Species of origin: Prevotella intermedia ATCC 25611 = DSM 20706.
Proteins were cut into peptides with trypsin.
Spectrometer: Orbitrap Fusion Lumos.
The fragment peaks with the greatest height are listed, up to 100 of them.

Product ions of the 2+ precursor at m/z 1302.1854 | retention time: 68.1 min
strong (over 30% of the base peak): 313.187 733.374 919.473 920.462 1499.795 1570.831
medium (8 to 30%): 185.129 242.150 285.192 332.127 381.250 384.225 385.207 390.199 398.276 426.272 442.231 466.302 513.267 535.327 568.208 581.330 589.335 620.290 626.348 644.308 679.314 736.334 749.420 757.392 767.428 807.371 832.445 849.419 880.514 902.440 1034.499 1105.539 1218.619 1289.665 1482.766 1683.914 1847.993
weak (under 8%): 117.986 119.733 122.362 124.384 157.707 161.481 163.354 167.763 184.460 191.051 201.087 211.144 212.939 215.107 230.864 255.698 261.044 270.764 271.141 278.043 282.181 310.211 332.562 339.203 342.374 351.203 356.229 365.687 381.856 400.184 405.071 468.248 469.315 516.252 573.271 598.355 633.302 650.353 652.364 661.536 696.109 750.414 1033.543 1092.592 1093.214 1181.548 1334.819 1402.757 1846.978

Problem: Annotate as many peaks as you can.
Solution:
y3 +NEK	390.199
y5 +TE	620.290
y6 +L	733.374
y7 +V	832.445
y8 +S	919.473
y9 +D	1034.499
y10 +A	1105.539
y11 +L	1218.619
y12 +A	1289.665
y13 +L	1402.757
y14 +P	1499.795
y15 +A	1570.831
y16 +L	1683.914
y17 +Y	1846.978
b3 +AGI	242.150
b4 +A	313.187
b5 +I	426.272
b7 +AE	626.348
b8 +M	757.392
b9 +Y	920.462
b10 +L	1033.543
y14-17	1482.766
b9-18	902.440
a4	285.192
a5	398.276
a7	598.355
internal IA	185.129
internal AE	201.087
internal PL	211.144
internal LAP	282.181
internal AEM	332.127
internal AIAE	385.207
internal PLALA	466.302
internal PLALAD	581.330
y17 isotope	1847.993

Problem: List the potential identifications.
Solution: {"AGIAIAEMYLAPLALADSVLTENEK": "99%"}

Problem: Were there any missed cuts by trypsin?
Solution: None.